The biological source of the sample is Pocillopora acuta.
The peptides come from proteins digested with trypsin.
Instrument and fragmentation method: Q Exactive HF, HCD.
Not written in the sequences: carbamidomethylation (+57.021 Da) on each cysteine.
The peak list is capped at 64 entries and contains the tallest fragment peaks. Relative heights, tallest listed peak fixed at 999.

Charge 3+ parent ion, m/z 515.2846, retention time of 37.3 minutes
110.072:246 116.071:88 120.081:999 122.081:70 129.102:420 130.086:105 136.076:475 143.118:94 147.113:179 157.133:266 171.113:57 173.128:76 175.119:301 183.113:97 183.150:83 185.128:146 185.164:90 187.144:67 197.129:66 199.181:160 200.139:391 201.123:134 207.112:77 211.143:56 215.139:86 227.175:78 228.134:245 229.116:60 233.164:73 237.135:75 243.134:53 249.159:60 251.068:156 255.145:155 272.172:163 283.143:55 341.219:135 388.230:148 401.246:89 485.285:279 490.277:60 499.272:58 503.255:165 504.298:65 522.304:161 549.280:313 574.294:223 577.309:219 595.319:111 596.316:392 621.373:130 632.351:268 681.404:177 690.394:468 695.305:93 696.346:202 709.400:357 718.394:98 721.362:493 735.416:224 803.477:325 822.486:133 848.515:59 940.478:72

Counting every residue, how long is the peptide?
The peptide has 14 residues.

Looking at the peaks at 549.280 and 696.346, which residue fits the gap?
The interval measures 147.066 and matches phenylalanine (F), residue mass 147.068.

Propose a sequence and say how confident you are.
VHATLVNIFGGIM[Oxidation]R
Certainty: 95%

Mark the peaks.
- immonium H, 110.072
- immonium F, 120.081
- y1, 175.119
- internal GGI, 228.134
- b2, 237.135
- y5-CH4SO, 485.285
- b5-H2O, 504.298
- b5, 522.304
- y5, 549.280
- b6, 621.373
- y6-CH4SO, 632.351
- y6, 696.346
- b7-NH3, 718.394
- b7, 735.416
Apparently also in the isolation window: DRPINLLFADVNR (3+, m/z 514.95): y3 388.230, y4 503.255, y5 574.294, b5 596.316, b6 709.400, y6 721.362, b7 822.486